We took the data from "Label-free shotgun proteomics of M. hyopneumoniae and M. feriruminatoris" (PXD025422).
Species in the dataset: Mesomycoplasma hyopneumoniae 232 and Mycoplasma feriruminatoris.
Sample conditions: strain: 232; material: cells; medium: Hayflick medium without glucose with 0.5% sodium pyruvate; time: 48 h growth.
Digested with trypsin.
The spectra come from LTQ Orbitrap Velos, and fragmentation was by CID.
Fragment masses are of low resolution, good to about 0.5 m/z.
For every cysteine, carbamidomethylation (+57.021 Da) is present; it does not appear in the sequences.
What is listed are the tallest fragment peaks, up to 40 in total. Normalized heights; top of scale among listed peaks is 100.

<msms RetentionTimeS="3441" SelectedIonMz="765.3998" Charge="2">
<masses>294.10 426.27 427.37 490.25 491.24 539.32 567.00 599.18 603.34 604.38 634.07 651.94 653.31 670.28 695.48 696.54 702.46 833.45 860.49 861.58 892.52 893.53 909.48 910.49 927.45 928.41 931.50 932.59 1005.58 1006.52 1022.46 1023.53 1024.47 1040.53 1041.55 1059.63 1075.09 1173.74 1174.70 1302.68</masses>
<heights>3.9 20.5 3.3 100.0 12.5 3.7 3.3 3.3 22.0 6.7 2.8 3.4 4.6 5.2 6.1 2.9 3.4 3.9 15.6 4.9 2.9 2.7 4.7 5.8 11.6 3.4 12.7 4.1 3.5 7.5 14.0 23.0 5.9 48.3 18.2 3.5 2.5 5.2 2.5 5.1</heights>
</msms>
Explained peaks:
y2: 294.10
y4: 490.25
y5: 603.34
y6: 702.46
y8: 860.49
y9: 931.50
y10: 1059.63
y11: 1173.74
y12: 1302.68
y12^2+: 651.94
b5: 599.18
b6: 670.28
b9: 927.45
b10: 1040.53
b6-NH3: 653.31
b9-H2O: 909.48
b9-NH3: 910.49
b10-H2O: 1022.46
b10-NH3: 1023.53
y4 iso1: 491.24
y5 iso1: 604.38
y8 iso1: 861.58
b9 iso1: 928.41
y9 iso1: 932.59
b10-NH3 iso1: 1024.47
y11 iso1: 1174.70
Rank 1: NIENQATGVIPVM[Oxidation]K (confidence 99%)
Mods: oxidation on M13; Chemical formula: C65H112N18O22S; Monoisotopic mass: 1528.7919 Da; Precursor error: -4.5 ppm; Organism: Mesomycoplasma hyopneumoniae